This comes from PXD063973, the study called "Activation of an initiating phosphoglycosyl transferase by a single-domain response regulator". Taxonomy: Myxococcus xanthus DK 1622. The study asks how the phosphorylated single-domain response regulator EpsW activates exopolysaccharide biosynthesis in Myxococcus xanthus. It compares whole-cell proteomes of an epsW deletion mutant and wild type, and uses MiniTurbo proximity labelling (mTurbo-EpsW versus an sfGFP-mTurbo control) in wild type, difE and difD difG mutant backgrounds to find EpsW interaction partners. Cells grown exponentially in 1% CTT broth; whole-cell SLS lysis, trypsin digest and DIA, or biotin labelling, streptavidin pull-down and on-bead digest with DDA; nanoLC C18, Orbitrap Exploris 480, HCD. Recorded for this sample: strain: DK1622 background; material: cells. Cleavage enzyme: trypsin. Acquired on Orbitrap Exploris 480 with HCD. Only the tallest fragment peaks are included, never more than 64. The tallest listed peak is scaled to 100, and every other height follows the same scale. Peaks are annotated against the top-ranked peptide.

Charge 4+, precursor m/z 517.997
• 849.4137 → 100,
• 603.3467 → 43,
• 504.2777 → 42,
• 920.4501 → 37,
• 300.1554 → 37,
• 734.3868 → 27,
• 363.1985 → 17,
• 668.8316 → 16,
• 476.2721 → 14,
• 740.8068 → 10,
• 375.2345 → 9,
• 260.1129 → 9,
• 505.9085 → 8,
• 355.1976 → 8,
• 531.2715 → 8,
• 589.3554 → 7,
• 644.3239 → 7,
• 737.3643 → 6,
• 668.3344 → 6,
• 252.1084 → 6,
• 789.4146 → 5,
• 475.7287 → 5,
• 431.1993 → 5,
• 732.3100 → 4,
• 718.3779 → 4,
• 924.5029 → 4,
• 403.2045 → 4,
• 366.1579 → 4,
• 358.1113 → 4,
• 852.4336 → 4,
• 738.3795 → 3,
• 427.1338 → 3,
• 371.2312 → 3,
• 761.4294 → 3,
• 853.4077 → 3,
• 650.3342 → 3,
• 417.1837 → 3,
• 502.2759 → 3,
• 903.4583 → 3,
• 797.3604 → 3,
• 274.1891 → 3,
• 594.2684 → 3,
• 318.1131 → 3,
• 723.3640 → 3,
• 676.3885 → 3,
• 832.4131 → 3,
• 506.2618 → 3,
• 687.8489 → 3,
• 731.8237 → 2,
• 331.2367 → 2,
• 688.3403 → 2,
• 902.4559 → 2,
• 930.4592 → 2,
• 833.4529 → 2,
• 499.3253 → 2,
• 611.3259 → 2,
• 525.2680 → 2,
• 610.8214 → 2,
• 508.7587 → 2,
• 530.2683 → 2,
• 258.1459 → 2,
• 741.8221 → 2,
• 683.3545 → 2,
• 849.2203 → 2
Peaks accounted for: y3 +STR = 363.1985, y5 +II = 589.3554, y7 +GD = 761.4294, y9²⁺ +HY = 531.2715, y11²⁺ +PE = 644.3239, y12²⁺ +S = 687.8489, y15²⁺ +LDT = 852.4336, b2 +NH = 252.1084, b3 +N = 366.1579, b5 +LD = 594.2684, b13²⁺ = 740.8068, b14²⁺ +I = 797.3604, b8-H2O²⁺ = 431.1993, b13-NH3²⁺ = 732.3100
Match: NHNLDTSPEHYGDIISTR, 0.80